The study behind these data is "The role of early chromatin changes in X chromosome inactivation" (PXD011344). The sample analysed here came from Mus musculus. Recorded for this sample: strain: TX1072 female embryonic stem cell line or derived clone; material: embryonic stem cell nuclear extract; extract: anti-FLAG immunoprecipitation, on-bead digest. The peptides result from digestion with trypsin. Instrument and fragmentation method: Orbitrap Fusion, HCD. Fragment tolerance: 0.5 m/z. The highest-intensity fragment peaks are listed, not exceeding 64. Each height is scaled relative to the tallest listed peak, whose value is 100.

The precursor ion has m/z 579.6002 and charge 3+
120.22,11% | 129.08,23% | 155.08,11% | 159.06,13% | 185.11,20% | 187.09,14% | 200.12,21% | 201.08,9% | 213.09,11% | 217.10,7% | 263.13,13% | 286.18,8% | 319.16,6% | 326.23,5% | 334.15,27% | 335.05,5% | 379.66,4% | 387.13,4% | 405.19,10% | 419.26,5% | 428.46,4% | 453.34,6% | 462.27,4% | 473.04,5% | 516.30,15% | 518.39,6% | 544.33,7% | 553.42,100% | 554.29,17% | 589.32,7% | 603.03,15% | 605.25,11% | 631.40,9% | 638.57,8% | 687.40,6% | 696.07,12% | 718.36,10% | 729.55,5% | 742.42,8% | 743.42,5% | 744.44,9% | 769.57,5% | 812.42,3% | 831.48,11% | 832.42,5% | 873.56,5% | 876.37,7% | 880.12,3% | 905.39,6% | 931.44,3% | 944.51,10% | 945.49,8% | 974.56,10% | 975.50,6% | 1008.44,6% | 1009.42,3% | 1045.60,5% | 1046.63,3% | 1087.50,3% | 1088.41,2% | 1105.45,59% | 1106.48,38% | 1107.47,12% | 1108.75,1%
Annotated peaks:
- y5+, 419.26
- y6+ +W, 605.25
- y7+ +H, 742.42
- y8+ +Y, 905.39
- y8++, 453.34
- y9+ +C, 1008.44
- y10+ +P, 1105.45
- y10++, 553.42
- y11++ +V, 603.03
- y12++ +A, 638.57
- y13++ +D, 696.07
- y14++ +F, 769.57
- b2+ +AG, 129.08
- b3+ +A, 200.12
- b5+ +FD, 462.27
- y2-NH3+, 187.09
- y10-H2O+, 1087.50
- imm(F), 120.22
- imm(W), 159.06
- y9+ M+1, 1009.42
- y10-H2O+ M+1, 1088.41
- y10+ M+1, 1106.48
Rank 1: AGAFDAVPCYHWSAGGK (prob. 99%)
Modified residues: none
Formula: C79H109N21O22S
Calculated mass: 1735.7777 Da
Error: +0.6 ppm
Organism: Mus musculus
Order not fixed by the main ion series: A1-G2, S13-K17